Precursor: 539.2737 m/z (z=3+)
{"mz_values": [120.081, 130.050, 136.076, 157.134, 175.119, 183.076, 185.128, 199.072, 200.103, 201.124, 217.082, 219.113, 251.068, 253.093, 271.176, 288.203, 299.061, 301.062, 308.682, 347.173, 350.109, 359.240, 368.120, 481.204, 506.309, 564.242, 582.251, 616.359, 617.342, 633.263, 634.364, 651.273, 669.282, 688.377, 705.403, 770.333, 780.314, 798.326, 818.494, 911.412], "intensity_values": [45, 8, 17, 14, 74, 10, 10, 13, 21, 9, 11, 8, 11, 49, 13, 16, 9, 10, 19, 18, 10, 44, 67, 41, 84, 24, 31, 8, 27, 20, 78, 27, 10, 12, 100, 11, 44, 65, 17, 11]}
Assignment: DHDLTSEIAQFAIR
ID confidence: firm
Mods: none; Explained intensity: 89%; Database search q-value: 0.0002; Taxon: Salpingoeca rosetta; Observed mass: 1614.799 Da; Residues whose order the peaks leave open: D1-H2
Marked peaks: y_6 at 705.403; y_4 at 506.309; y_5 at 634.364; y_1 at 175.119; b_3 at 368.120; b_7 at 798.326; b_2 at 253.093; imm. F at 120.081; y_3 at 359.240; b_7-H2O at 780.314; b_4 at 481.204; b_5 at 582.251; y_5-NH3 at 617.342; b_6-H2O at 651.273; b_5-H2O at 564.242; int. AQ at 200.103; int. AQF at 347.173; y_7 at 818.494; y_2 at 288.203; int. IA-CO at 157.134; y_2-NH3 at 271.176; int. SE-H2O at 199.072; y_6-NH3 at 688.377; a_7 at 770.333; b_8 at 911.412; int. SE at 217.082; b_6 at 669.282; b_3-H2O at 350.109; int. IA at 185.128; int. FA at 219.113

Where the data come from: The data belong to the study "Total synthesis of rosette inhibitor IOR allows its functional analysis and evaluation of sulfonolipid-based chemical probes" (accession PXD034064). For digestion, trypsin was used.